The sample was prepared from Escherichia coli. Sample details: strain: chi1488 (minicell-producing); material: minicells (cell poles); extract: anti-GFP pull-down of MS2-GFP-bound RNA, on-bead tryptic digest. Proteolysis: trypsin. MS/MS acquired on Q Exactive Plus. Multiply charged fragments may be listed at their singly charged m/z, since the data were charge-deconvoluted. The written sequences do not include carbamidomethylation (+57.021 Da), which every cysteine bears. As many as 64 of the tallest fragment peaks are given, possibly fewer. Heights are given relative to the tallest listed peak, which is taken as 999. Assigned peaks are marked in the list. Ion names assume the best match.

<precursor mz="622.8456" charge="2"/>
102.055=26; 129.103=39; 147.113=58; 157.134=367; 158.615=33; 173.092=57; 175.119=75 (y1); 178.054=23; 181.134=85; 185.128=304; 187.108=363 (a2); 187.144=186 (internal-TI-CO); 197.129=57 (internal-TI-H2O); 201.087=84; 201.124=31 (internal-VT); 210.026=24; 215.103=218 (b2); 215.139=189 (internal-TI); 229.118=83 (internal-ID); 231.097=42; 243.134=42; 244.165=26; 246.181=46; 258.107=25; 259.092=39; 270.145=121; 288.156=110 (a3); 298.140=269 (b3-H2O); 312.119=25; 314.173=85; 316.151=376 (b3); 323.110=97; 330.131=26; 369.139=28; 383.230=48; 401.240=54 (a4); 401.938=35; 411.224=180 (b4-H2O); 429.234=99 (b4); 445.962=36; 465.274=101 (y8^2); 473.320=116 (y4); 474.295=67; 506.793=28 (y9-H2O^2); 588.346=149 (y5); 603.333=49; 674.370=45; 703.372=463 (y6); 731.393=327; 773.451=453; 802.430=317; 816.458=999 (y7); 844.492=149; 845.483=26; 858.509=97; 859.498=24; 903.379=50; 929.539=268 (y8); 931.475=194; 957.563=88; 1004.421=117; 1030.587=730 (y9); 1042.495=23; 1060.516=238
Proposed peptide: DVTIIDDGKLR - secure, 99%
Calculated monoisotopic mass: 1243.6772 Da
Error: -0.5 ppm
Intensity explained: 56%
Cleavages seen: 7 of 10
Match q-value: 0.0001
Organism: Escherichia coli
Neutral mass: 1243.677 Da
Stretches of unproven order: D1-V2, G8-L10